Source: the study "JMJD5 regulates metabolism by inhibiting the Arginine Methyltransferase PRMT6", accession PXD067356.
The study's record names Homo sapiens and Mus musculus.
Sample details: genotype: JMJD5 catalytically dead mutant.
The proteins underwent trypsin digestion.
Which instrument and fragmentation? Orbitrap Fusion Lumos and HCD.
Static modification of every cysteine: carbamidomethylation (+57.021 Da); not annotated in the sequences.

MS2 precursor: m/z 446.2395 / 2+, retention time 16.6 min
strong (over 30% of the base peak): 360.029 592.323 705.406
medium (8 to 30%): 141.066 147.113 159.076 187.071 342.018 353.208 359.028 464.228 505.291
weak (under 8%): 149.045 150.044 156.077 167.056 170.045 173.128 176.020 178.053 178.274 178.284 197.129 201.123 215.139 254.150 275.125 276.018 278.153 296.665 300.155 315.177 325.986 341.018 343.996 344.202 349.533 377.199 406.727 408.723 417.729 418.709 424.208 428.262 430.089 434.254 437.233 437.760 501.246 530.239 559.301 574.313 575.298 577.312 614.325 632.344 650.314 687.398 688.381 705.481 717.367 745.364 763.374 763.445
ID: GELSARMK
Posterior probability: 99%
Calculated monoisotopic mass: 890.4644 Da; Intensity explained: 66%; Bond coverage: 7 of 7; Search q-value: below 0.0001; Stretches of unproven order: none
Interpreted peaks: 147.113 y1; 159.076 a2; 173.128 int LS-CO; 187.071 b2; 201.123 int LS; 278.153 y2; 296.665 y5^2; 300.155 b3; 315.177 int SAR; 344.202 y6-H2O^2; 353.208 y6^2; 408.723 y7-H2O^2; 417.729 y7^2; 428.262 int LSAR; 434.254 y3; 437.233 precursor-H2O^2; 505.291 y4; 574.313 y5-H2O; 575.298 y5-NH3; 592.323 y5; 614.325 b6; 687.398 y6-H2O; 688.381 y6-NH3; 705.406 y6; 717.367 a7; 745.364 b7